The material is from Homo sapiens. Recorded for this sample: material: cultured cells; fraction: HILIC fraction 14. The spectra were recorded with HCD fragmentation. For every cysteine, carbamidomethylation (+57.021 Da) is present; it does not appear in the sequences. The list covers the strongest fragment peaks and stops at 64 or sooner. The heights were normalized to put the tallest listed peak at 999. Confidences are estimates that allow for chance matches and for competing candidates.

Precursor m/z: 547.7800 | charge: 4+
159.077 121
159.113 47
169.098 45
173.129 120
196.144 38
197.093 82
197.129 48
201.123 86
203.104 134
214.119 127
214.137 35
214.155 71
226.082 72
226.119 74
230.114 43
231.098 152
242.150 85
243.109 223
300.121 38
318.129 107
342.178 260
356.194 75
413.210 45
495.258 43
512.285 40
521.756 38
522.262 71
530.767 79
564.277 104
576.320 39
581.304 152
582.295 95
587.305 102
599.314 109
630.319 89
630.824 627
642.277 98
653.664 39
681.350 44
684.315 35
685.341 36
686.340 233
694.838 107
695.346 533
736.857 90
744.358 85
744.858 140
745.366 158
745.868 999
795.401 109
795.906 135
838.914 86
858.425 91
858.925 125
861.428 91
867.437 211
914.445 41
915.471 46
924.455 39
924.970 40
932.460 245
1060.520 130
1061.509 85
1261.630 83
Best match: VNQIGSVTESLQACKLAQANG
Confidence: near certain
Calculated monoisotopic mass: 2187.0954 Da
From protein: Alpha-enolase (ENO1, P06733)
Position in protein: 344-364
Organism: Homo sapiens
Identified fragments: 861.428 = y(8), 932.460 = y(9) +A, 1060.520 = y(10) +Q, 530.767 = y(10)++, 587.305 = y(11)++ +L, 630.824 = y(12)++ +S, 695.346 = y(13)++ +E, 745.868 = y(14)++ +T, 795.401 = y(15)++ +V, 838.914 = y(16)++ +S, 867.437 = y(17)++ +G, 214.119 = b(2) +VN, 342.178 = b(3) +Q, 512.285 = b(5) +IG, 599.314 = b(6) +S, 243.109 = y(3)-H2O, 686.340 = y(13)-H2O++, 736.857 = y(14)-H2O++, 858.425 = y(17)-H2O++, 858.925 = y(17)-NH3++, 915.471 = y(18)-NH3++, 197.093 = b(2)-NH3, 495.258 = b(5)-NH3, 581.304 = b(6)-H2O, 582.295 = b(6)-NH3, 681.350 = b(7)-NH3, 173.129 = int(VT-CO), 201.123 = int(VT), 203.104 = int(TE-CO), 214.155 = int(QI-CO), 231.098 = int(TE), 242.150 = int(QI), 300.121 = int(TES-H2O), 318.129 = int(TES), 356.194 = int(NQI), 795.906 = y(15)++ isotope